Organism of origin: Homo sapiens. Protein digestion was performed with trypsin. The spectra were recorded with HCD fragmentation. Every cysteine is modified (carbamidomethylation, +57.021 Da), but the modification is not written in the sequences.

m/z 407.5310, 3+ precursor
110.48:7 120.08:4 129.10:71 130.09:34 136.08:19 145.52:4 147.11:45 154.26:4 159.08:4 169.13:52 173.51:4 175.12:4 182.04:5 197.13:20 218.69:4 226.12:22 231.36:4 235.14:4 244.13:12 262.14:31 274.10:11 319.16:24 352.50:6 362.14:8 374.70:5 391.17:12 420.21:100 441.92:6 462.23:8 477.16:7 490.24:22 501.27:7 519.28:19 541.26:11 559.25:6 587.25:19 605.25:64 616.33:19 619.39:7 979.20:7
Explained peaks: 147.11 y1 | 262.14 y2 | 319.16 y3 | 420.21 y4 | 519.28 y5 | 616.33 y6 | 244.13 b2 | 391.17 b3 | 490.24 b4 | 605.25 b5 | 129.10 y1-H2O | 130.09 y1-NH3 | 501.27 y5-H2O | 226.12 b2-H2O | 541.26 b5-CH4SO | 587.25 b5-H2O | 462.23 a4 | 159.08 internal TG | 169.13 internal PV-CO | 197.13 internal PV | 274.10 internal TGD | 362.14 internal DM(ox)V | 477.16 internal DM(ox)VD
Plausible peptides:
* KDM(ox)VDPVTGDK 99%
Bond coverage: 9 of 10; Protein: Nitric oxide synthase-interacting protein (NOSIP, Q9Y314); Protein's organism: Homo sapiens; Precursor neutral mass: 1219.571 Da